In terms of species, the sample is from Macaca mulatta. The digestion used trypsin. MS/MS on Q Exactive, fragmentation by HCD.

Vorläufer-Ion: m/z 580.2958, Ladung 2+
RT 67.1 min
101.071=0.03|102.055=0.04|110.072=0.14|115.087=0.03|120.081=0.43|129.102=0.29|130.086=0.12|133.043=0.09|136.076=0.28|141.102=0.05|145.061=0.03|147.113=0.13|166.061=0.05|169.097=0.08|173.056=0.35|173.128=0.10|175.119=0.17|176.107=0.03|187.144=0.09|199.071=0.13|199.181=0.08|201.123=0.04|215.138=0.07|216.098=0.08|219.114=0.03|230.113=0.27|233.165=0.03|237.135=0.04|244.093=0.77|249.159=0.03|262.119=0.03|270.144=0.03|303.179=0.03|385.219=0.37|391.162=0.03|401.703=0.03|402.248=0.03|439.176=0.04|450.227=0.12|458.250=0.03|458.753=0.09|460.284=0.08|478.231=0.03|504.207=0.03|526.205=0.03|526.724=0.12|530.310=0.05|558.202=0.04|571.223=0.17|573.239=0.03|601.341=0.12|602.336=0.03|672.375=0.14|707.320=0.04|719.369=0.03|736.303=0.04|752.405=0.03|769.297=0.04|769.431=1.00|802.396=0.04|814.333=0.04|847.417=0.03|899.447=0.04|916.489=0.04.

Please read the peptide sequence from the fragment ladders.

Precursor: m/z 580.2958; charge: 2+; neutral mass: 1158.577 Da.

y series (read from the C-terminus; start 19.018, water plus a proton):
y1 175.119: +156.101 = R
y2 303.179: +128.060 = Q
y3 402.248: +99.069 = V
y4 530.310: +128.062 = Q
y5 601.341: +71.031 = A
y6 672.375: +71.034 = A
y7 769.431: +97.056 = P
What remains between the final y ion and the whole peptide (MH+)? 390.15 = a stretch that the mass alone does not identify

Starting from a proton (1.007), the b series reads from the N-terminus:
b2 173.056: +172.049 = maybe D + G; order not shown
b3 244.093: +71.037 = A
b4 391.162: +147.069 = F

These steps get as far as (172.049 Da)AFPAAQVQR, leaving the gaps open.

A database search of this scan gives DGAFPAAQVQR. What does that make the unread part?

The gap of 172.049 is DG, calculated 172.048.
The whole peptide comes to 1158.578 Da, against 1158.577 measured.

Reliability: confident
What each peak is:
  101.071 imm Q
  120.081 imm F
  141.102 internal PA-28
  145.061 a2
  169.097 internal PA
  173.056 b2
  175.119 y1
  216.098 a3
  219.114 internal AF
  244.093 b3
  303.179 y2
  385.219 y7^2+
  391.162 b4
  402.248 y3
  458.753 y8^2+
  530.310 y4
  601.341 y5
  672.375 y6
  752.405 y7-17
  769.431 y7